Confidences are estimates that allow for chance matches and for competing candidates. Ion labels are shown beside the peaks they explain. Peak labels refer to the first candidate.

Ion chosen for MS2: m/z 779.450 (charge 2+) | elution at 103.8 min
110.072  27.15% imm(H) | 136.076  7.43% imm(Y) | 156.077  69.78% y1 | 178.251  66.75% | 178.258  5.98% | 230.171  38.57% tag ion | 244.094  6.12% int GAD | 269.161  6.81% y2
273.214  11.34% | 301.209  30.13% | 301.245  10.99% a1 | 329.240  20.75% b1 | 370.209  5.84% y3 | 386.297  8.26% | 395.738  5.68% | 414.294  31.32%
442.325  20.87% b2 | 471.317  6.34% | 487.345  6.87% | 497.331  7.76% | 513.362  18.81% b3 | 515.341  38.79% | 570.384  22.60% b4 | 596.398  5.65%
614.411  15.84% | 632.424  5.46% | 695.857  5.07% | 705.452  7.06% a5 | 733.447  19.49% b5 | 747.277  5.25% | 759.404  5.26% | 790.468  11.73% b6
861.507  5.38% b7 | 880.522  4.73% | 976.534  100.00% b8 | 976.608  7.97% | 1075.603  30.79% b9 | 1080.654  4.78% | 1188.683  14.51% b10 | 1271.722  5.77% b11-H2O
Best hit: [TMT6plex]-VLAGYGADVLTIH 99%
Molecular formula: C69[13C]4H117N16[15N]O20 | Calculated monoisotopic mass: 1556.8765 Da | Explained intensity: 62% | Bonds covered: 12 of 12 | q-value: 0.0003 | Neutral mass: 1556.885 Da | Cleavage: one end was not made by the enzyme | Stretches of unproven order: none

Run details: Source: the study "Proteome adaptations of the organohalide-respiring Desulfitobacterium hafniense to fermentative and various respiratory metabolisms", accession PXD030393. In terms of species, the sample is from Desulfitobacterium hafniense DCB-2. Sample details: strain: DCB-2; material: cells; extract: OFF-Gel peptide fraction; fraction: 04. Digested with trypsin. These are HCD spectra acquired on Orbitrap Fusion Lumos.